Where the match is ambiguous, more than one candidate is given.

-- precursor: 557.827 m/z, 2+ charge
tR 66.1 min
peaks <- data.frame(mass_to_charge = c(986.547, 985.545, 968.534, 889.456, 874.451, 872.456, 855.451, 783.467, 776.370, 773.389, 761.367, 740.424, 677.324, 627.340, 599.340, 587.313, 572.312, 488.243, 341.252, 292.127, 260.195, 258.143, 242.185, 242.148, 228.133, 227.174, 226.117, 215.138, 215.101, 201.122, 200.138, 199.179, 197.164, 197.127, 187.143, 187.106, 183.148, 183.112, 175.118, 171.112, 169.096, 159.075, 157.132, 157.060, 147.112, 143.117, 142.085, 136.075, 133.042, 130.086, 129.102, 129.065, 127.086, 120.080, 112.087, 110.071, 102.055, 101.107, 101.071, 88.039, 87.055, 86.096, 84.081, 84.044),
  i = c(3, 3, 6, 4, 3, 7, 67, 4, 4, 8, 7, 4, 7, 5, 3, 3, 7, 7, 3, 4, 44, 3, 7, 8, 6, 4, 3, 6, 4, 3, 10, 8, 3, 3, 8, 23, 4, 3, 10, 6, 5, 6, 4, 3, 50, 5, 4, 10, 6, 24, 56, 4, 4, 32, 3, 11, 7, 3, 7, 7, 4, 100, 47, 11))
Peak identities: 84.044 = imm(E-H2O), 84.081 = imm(K-NH3), 86.096 = imm(L/I), 88.039 = imm(D), 101.107 = imm(K), 102.055 = imm(E), 112.087 = imm(R-NH3), 129.102 = y1-H2O, 130.086 = y1-NH3, 147.112 = y1, 199.179 = a2, 227.174 = b2, 242.185 = y2-H2O, 260.195 = y2, 599.340 = y5-H2O, 627.340 = b5, 740.424 = b6, 855.451 = b7, 968.534 = b8
Peptide call: ILRDELDLK
Probability: 99%
Modified residues: none; Elemental formula: C49H87N13O16; Theoretical neutral mass: 1113.6394 Da; Explained intensity: 62%; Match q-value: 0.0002; Taxon: Sparus aurata; Precursor neutral mass: 1113.639 Da

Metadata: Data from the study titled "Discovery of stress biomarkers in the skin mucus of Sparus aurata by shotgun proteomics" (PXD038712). Origin (species): Sparus aurata. Experimental condition: material: skin mucus; treatment: hypoxia. The digesting enzyme was trypsin. Data acquired on Q Exactive.